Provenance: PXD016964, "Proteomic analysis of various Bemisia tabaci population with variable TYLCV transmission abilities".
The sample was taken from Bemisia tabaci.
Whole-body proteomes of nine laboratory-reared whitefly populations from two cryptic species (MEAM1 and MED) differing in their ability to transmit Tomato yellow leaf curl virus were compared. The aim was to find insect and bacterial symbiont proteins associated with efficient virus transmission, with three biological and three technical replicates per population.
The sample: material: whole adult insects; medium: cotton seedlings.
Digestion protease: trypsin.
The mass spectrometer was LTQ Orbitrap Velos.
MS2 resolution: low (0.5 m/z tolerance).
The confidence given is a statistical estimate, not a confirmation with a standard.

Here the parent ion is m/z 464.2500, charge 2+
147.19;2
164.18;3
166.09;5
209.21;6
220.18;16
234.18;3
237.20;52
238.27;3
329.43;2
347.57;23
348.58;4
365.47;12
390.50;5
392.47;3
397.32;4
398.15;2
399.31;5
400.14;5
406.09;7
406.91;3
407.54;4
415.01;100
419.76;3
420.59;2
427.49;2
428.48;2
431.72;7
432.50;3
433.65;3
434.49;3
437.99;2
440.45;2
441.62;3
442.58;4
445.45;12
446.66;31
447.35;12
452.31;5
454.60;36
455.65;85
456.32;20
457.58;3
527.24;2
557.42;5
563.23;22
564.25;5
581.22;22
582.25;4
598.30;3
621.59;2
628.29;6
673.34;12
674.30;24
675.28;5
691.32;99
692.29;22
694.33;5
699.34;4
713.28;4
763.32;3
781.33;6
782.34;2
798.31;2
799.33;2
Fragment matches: 147.19 y_1 +K, 234.18 y_2 +S, 563.23 y_5 +TDL, 691.32 y_6 +Q, 415.01 y_7++ +H, 237.20 b_2 +VH, 581.22 b_5 +QTD, 694.33 b_6 +L, 347.57 b_6++, 781.33 b_7 +S, 673.34 y_6-H2O, 674.30 y_6-NH3, 763.32 b_7-H2O, 582.25 b_5 13C, 675.28 y_6-NH3 13C, 692.29 y_6 13C, 782.34 b_7 13C
Proposed sequence: VHQTDLSK
Reliability: 0.99
Chemical formula: C39H66N12O14 | Calculated mass: 926.4821 Da | Error: +3.6 ppm | Share of listed intensity explained: 52% | Taxon: Bemisia tabaci | Measured neutral mass: 926.485 Da